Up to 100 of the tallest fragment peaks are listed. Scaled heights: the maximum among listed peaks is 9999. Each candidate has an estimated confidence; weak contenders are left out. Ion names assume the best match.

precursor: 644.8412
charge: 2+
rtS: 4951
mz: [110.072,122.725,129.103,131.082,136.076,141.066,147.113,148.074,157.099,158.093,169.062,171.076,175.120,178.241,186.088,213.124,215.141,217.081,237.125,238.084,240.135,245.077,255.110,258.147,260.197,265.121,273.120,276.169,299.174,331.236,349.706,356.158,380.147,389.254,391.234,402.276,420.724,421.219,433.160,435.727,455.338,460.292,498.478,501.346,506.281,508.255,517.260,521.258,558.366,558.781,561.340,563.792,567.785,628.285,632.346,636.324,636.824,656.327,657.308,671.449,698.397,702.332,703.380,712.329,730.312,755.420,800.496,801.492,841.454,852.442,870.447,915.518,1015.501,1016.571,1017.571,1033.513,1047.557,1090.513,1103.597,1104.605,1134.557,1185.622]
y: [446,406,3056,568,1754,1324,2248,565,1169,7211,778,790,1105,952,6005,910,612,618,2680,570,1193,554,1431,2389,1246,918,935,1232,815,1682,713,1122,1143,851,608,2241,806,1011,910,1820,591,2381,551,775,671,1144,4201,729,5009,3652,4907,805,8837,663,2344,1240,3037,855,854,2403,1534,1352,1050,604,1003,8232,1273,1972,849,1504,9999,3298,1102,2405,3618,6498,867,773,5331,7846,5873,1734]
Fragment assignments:
y1 +K	147.113
y2 +I	260.197
y3 +A	331.236
y4 +A	402.276
y5 +V	501.346
y6 +G	558.366
y7 +I	671.449
y8 +E	800.496
y9 +D	915.518
y10 +T	1016.571
y11 +S	1103.597
b2 +NA	186.088
b3 +S	273.120
y1-H2O	129.103
b2-NH3	169.062
b3-H2O	255.110
b4-H2O	356.158
a2	158.093
parent-NH3++	636.324
internal GVAA	299.174
internal STDE	433.160
Interpretation: NASTDEIGVAAIK (0.99)
Formula: C54H93N15O21 | Monoisotopic mass: 1287.6670 Da | Precursor error: +0.6 ppm | Explained intensity: 30% | Backbone bonds with an ion: 11 of 12 | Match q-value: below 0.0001 | From protein: Gelsolin-like protein 1 (gsnl-1, Q21253) | Order taken from the database: N1-A2

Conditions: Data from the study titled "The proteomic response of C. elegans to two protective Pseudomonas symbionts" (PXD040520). Species: Caenorhabditis elegans. Recorded for this sample: material: whole body; genotype: wild type; treatment: Pseudomonas lurida MYb11; time: 12 h post L4 (young adult); medium: peptone-free medium plates. Proteins were subjected to digestion with trypsin. These are HCD spectra acquired on Orbitrap Fusion Lumos.